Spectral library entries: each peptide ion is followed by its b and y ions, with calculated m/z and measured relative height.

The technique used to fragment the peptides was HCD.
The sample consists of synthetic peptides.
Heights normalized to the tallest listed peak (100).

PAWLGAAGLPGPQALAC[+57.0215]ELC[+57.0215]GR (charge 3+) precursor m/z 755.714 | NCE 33
m/z 169.097 (I=9) (b2)
m/z 175.119 (I=21) (y1)
m/z 232.140 (I=12) (y2)
m/z 355.176 (I=26) (b3)
m/z 392.171 (I=19) (y3)
m/z 397.668 (I=7) (y6²⁺)
m/z 468.261 (I=12) (b4)
m/z 505.255 (I=18) (y4)
m/z 525.282 (I=10) (b5)
m/z 596.319 (I=15) (b6)
m/z 634.298 (I=20) (y5)
m/z 637.803 (I=18) (y11²⁺)
m/z 667.356 (I=14) (b7)
m/z 714.840 (I=34) (y13²⁺)
m/z 724.378 (I=35) (b8)
m/z 771.382 (I=3) (y14²⁺)
m/z 794.328 (I=68) (y6)
m/z 837.462 (I=43) (b9)
m/z 865.365 (I=100) (y7)
m/z 978.450 (I=54) (y8)
m/z 991.536 (I=14) (b11)
m/z 1049.487 (I=51) (y9)
m/z 1177.545 (I=6) (y10)
m/z 1274.598 (I=10) (y11)
m/z 1287.684 (I=4) (b14)
m/z 1331.620 (I=16) (y12)
m/z 1428.672 (I=16) (y13)

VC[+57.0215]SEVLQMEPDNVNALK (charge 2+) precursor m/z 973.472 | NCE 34
m/z 147.113 (I=18) (y1)
m/z 260.106 (I=46) (b2)
m/z 260.197 (I=7) (y2)
m/z 331.234 (I=9) (y3)
m/z 347.138 (I=14) (b3)
m/z 445.277 (I=33) (y4)
m/z 476.181 (I=63) (b4)
m/z 544.345 (I=10) (y5)
m/z 575.249 (I=16) (b5)
m/z 658.388 (I=23) (y6)
m/z 688.333 (I=10) (b6)
m/z 773.415 (I=5) (y7)
m/z 816.392 (I=3) (b7)
m/z 870.468 (I=100) (y8)
m/z 947.432 (I=4) (b8)
m/z 999.511 (I=33) (y9)
m/z 1130.551 (I=49) (y10)
m/z 1258.610 (I=17) (y11)
m/z 1371.694 (I=35) (y12)
m/z 1470.762 (I=20) (y13)
m/z 1599.805 (I=2) (y14)
m/z 1686.837 (I=2) (y15)

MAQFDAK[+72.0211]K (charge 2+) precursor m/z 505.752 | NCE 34
m/z 147.113 (I=20) (y1)
m/z 203.085 (I=38) (b2)
m/z 267.150 (I=2) (y4²⁺)
m/z 331.143 (I=21) (b3)
m/z 340.684 (I=1) (y5²⁺)
m/z 347.229 (I=59) (y2)
m/z 404.714 (I=3) (y6²⁺)
m/z 418.266 (I=62) (y3)
m/z 533.293 (I=68) (y4)
m/z 680.361 (I=100) (y5)
m/z 808.420 (I=43) (y6)
m/z 879.457 (I=58) (y7)

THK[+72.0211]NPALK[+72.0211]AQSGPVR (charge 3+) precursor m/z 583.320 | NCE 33
m/z 175.119 (I=18) (y1)
m/z 186.124 (I=2) (y3²⁺)
m/z 214.634 (I=1) (y4²⁺)
m/z 239.114 (I=11) (b2)
m/z 274.187 (I=2) (y2)
m/z 277.140 (I=4) (b4²⁺)
m/z 322.180 (I=1) (y6²⁺)
m/z 325.666 (I=13) (b5²⁺)
m/z 357.698 (I=1) (y7²⁺)
m/z 361.185 (I=8) (b6²⁺)
m/z 371.240 (I=9) (y3)
m/z 417.727 (I=2) (b7²⁺)
m/z 428.262 (I=33) (y4)
m/z 439.230 (I=19) (b3)
m/z 457.756 (I=4) (y8²⁺)
m/z 514.298 (I=1) (y9²⁺)
m/z 515.294 (I=62) (y5)
m/z 517.785 (I=19) (b8²⁺)
m/z 553.273 (I=65) (b4)
m/z 598.343 (I=2) (y11²⁺)
m/z 643.352 (I=60) (y6)
m/z 650.326 (I=3) (b5)
m/z 714.389 (I=100) (y7)
m/z 721.363 (I=32) (b6)
m/z 787.420 (I=1) (b14²⁺)
m/z 834.447 (I=36) (b7)
m/z 914.505 (I=47) (y8)
m/z 1027.589 (I=31) (y9)
m/z 1034.563 (I=9) (b8)
m/z 1098.627 (I=1) (y10)
m/z 1105.600 (I=6) (b9)

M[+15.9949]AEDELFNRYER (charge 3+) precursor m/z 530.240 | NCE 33
m/z 175.119 (I=80) (y1)
m/z 219.080 (I=19) (b2)
m/z 304.162 (I=8) (y2)
m/z 348.122 (I=8) (b3)
m/z 369.188 (I=15) (y5²⁺)
m/z 442.722 (I=43) (y6²⁺)
m/z 467.225 (I=10) (y3)
m/z 499.264 (I=58) (y7²⁺)
m/z 563.786 (I=87) (y8²⁺)
m/z 621.299 (I=85) (y9²⁺)
m/z 685.820 (I=100) (y10²⁺)
m/z 721.339 (I=87) (y11²⁺)

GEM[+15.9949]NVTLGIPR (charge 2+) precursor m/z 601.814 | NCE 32
m/z 175.119 (I=38) (y1)
m/z 187.071 (I=10) (b2)
m/z 272.172 (I=57) (y2)
m/z 334.107 (I=7) (b3)
m/z 385.256 (I=5) (y3)
m/z 442.277 (I=54) (y4)
m/z 448.150 (I=4) (b4)
m/z 547.218 (I=12) (b5)
m/z 555.361 (I=19) (y5)
m/z 648.266 (I=2) (b6)
m/z 656.409 (I=100) (y6)
m/z 755.477 (I=18) (y7)
m/z 818.371 (I=1) (b8)
m/z 869.520 (I=22) (y8)
m/z 931.455 (I=6) (b9)
m/z 1016.556 (I=3) (y9)

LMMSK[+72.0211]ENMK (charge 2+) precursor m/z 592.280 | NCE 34
m/z 147.113 (I=11) (y1)
m/z 245.132 (I=31) (b2)
m/z 261.123 (I=1) (y4²⁺)
m/z 278.153 (I=6) (y2)
m/z 332.164 (I=1) (b5²⁺)
m/z 361.181 (I=1) (y5²⁺)
m/z 376.172 (I=2) (b3)
m/z 392.196 (I=18) (y3)
m/z 404.697 (I=3) (y6²⁺)
m/z 470.217 (I=3) (y7²⁺)
m/z 521.239 (I=17) (y4)
m/z 535.738 (I=1) (y8²⁺)
m/z 721.355 (I=20) (y5)
m/z 792.363 (I=1) (b6)
m/z 808.387 (I=64) (y6)
m/z 939.427 (I=100) (y7)
m/z 1070.468 (I=26) (y8)